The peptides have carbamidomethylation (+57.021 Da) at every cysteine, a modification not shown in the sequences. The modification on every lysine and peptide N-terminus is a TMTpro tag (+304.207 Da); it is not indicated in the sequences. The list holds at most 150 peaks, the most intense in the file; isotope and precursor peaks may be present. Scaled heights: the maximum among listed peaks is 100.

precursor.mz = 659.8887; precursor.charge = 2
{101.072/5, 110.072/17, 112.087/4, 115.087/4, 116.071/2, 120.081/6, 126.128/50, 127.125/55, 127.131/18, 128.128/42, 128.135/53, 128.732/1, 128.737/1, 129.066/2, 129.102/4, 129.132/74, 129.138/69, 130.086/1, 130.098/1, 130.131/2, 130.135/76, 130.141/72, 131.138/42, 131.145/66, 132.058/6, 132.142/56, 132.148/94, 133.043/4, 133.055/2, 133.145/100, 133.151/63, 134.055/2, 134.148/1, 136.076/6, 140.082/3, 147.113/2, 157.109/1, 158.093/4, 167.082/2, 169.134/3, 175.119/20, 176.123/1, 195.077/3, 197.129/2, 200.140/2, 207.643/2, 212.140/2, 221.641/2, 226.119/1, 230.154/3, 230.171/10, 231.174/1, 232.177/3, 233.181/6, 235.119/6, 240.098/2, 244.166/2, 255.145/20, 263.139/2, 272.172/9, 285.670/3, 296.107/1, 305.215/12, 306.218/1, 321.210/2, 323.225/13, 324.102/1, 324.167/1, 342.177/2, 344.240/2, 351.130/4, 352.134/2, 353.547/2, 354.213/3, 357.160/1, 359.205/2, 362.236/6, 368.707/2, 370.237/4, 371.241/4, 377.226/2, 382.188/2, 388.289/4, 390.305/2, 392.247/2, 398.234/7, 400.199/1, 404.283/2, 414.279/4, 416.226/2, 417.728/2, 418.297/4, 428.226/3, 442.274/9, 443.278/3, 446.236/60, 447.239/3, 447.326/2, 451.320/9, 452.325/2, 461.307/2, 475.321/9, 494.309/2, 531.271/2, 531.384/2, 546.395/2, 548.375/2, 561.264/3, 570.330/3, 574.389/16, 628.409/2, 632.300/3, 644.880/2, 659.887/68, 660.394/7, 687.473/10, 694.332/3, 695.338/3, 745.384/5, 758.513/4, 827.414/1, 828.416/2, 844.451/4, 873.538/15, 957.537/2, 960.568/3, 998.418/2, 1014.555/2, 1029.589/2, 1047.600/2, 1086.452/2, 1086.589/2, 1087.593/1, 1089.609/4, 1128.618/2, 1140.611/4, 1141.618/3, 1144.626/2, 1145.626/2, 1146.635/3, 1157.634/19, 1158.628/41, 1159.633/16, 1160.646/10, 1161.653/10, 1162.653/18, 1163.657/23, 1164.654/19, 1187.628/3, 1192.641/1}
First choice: GLVLADSSPR
Certainty: confident, 99%
PTMs: only the fixed ones; Precursor error: +3.9 ppm; Cleavages seen: 9 of 9; From protein: Junctional cadherin 5-associated protein (JCAD, Q9P266); Observed mass: 1317.763 Da
Fragment annotation: 112.087: R-NH3 immonium; 126.128: tag reporter; 127.125: tag reporter; 127.131: tag reporter; 128.128: tag reporter; 128.135: tag reporter; 129.132: tag reporter; 129.138: tag reporter; 130.131: tag reporter; 130.135: tag reporter; 130.141: tag reporter; 131.138: tag reporter; 131.145: tag reporter; 132.142: tag reporter; 132.148: tag reporter; 133.145: tag reporter; 133.151: tag reporter; 134.148: tag reporter; 157.109: y1-H2O; 158.093: y1-NH3; 175.119: y1; 176.123: y1 iso1; 255.145: y2-NH3; 272.172: y2; 305.215: cleaved tag; 306.218: cleaved tag iso1; 342.177: y3-NH3; 359.205: y3; 362.236: b1; 428.226: y4-H2O; 446.236: y4; 447.239: y4 iso1; 447.326: a2; 475.321: b2; 546.395: a3; 561.264: y5; 574.389: b3; 632.300: y6; 659.887: precursor²⁺; 660.394: precursor²⁺ iso1; 687.473: b4; 745.384: y7; 758.513: b5; 844.451: y8; 873.538: b6; 957.537: y9; 960.568: b7; 1029.589: b8-H2O; 1047.600: b8

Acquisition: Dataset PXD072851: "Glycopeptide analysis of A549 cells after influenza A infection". Sample conditions: organism: Homo sapiens; influenza A virus; strain: A549; material: cells; fraction: F14. The digesting enzyme was trypsin. Peptides were fragmented with HCD.